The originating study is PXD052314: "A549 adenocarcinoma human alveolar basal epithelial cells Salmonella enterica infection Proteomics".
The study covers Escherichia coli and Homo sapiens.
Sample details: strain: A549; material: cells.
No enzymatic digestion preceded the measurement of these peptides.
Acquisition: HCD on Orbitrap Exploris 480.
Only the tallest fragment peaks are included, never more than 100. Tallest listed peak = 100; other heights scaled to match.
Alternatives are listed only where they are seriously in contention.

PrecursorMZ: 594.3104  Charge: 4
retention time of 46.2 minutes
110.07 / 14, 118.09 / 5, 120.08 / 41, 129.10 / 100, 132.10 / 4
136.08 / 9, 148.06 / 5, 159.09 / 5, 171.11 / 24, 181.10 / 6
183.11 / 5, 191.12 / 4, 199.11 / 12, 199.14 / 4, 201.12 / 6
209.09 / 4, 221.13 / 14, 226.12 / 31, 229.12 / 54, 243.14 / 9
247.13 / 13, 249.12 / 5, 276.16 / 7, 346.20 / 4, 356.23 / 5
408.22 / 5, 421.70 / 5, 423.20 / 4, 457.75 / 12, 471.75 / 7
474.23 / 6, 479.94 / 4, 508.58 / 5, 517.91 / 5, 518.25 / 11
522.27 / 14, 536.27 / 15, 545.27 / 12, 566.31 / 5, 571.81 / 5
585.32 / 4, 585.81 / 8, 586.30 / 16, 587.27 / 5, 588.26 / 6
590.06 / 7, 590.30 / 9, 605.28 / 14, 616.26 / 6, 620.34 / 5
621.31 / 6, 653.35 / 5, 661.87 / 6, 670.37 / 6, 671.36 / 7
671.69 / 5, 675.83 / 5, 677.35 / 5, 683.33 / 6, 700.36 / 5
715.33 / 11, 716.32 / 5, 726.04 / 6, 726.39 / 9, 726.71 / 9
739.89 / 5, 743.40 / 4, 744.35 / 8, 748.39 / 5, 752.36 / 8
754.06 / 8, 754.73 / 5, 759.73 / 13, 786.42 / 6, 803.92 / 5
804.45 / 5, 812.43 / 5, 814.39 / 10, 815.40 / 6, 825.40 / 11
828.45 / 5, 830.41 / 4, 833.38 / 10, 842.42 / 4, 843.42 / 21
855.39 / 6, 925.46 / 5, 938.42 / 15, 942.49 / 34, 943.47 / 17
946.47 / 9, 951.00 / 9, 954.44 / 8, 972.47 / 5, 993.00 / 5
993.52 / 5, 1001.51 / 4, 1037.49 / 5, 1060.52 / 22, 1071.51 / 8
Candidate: PTFQFFKKGQKVGEFSGANKE 0.99
Modifications: none
Molecular formula: C110H164N28O31
Precursor error: +0.3 ppm
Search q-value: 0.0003
Species: Homo sapiens
Observed mass: 2373.212 Da
Order taken from the database: F3-Q4, G9-K11, G13-E14, G17-N19
Labelled peaks:
Imm-F 120.08
y1 148.06
a2 171.11
b2-H2O 181.10
b2 199.11
y2 276.16
internal QKV 356.23
internal FQF 423.20
b4 474.23
y5 518.25
y16³⁺ 585.32
y6-H2O 587.27
y6-NH3 588.26
precursor-NH3⁴⁺ 590.06
precursor-NH3⁴⁺ 13C 590.30
y6 605.28
b5 621.31
y13²⁺ 675.83
b19³⁺ 700.36
y19³⁺ 726.04
y14²⁺ 739.89
y7 752.36
y20³⁺ 759.73
y15²⁺ 803.92
y9 938.42
y17-NH3²⁺ 942.49
y17²⁺ 951.00
y10 1037.49